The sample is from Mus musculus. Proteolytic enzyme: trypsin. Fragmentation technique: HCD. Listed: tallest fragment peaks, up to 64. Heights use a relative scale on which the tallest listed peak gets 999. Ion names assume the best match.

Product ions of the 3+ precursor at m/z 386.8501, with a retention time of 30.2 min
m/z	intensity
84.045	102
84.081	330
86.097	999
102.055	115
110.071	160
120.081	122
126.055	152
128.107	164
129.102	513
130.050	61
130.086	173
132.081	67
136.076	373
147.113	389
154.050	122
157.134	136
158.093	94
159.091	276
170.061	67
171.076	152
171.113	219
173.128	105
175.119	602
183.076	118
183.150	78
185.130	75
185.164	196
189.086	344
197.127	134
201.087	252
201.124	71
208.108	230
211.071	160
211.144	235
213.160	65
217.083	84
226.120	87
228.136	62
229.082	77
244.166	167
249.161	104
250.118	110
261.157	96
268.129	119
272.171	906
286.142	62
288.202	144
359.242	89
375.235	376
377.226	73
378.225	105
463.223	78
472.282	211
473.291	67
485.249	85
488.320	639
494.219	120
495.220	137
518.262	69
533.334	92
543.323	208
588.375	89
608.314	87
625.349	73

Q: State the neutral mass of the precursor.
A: That works out to 1157.528 Da: (m/z − 1.00728) × 3.

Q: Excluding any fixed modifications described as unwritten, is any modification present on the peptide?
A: No, nothing to report.

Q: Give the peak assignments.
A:
147.113	y1
261.157	y2
625.349	y5
217.083	b2
129.102	y1-H2O
130.086	y1-NH3
608.314	y5-NH3
463.223	y7-NH3 2+
189.086	a2
84.045	immonium E-H2O
84.081	immonium K-NH3
86.097	immonium L/I
102.055	immonium E
110.071	immonium H
159.091	immonium W

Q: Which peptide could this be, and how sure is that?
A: {"SEWMNHINK": 0.98}

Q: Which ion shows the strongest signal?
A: It is immonium L/I at m/z 86.097: the immonium ion of leucine or isoleucine.

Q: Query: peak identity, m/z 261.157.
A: The peak at m/z 261.157 is the ion y2, which here means the last 2 residues (NK), charge 1+.